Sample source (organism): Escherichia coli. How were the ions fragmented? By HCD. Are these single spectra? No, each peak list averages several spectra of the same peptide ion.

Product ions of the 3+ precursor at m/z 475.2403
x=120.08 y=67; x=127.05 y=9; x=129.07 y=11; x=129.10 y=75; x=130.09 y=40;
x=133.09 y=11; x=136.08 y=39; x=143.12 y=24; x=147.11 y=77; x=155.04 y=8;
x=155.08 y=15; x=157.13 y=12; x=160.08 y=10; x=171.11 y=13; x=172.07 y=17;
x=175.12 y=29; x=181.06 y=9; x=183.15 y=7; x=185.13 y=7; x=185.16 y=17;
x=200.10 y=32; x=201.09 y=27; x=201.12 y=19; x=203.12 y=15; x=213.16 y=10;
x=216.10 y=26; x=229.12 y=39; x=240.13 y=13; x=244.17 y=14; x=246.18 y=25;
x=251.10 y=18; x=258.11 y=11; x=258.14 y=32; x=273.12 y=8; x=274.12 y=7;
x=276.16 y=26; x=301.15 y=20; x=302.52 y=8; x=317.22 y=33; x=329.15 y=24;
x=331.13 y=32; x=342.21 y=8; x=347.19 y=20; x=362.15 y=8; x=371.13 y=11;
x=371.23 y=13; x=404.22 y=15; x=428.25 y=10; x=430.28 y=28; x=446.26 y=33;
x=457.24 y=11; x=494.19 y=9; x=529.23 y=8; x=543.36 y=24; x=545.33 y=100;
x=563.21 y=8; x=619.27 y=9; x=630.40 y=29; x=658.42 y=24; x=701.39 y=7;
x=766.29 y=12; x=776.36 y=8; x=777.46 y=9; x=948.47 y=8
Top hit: SQDYSNAIVEAVK
Assignment confidence: 99%
Elemental formula: C61H98N16O23 | Intensity explained: 41% | Cleavages seen: 9 of 12 | From protein: Glutamate/aspartate import solute-binding protein (gltI, P37902) | Location: 66-78 | Species: Escherichia coli
Peak labels:
545.33,y5
147.11,y1
129.10,y1-H2O
130.09,y1-NH3
136.08,Y immonium
317.22,y3
446.26,y4
331.13,b3
216.10,b2
246.18,y2
658.42,y6
428.25,y4-H2O
494.19,b4
563.21,b5-H2O
342.21,int IVE
273.12,int SNA